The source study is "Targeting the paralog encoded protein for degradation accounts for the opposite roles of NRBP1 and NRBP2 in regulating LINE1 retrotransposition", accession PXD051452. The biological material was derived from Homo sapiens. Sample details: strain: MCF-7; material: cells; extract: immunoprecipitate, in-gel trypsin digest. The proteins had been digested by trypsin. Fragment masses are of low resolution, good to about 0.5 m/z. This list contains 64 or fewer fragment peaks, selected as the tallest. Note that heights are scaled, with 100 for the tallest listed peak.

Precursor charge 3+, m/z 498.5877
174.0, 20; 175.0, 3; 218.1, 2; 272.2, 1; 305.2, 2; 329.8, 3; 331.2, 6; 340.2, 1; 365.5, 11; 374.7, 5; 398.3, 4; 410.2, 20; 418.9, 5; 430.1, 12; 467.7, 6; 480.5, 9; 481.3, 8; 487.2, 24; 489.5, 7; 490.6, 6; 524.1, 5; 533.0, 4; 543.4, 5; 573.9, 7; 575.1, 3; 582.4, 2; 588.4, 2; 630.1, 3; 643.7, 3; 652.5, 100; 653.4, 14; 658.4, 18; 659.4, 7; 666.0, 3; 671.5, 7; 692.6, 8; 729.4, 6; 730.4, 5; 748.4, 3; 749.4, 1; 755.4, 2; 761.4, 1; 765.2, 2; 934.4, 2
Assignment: W[+3.9949]KDSDEADLVLAK
Conf.: high, 90%
PTMs: oxidation to kynurenine on W1
Monoisotopic mass: 1492.7409 Da
Share of listed intensity explained: 55%
Bonds covered: 8 of 12
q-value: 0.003
Order not fixed by the main ion series: D3-S4, D5-E6, L9-V10, A12-K13
Peaks accounted for:
| m/z | ion |
|---|---|
| 218.1 | y(2) |
| 329.8 | y(6)^2 |
| 331.2 | y(3) |
| 365.5 | y(7)^2 |
| 418.9 | b(7)^2 |
| 430.1 | y(8)^2 or y(4) |
| 487.2 | y(9)^2 |
| 543.4 | y(5) |
| 588.4 | y(11)^2 |
| 652.5 | y(12)^2 |
| 658.4 | y(6) |
| 659.4 | y(6) M+1 |
| 729.4 | y(7) |
| 765.2 | b(6) |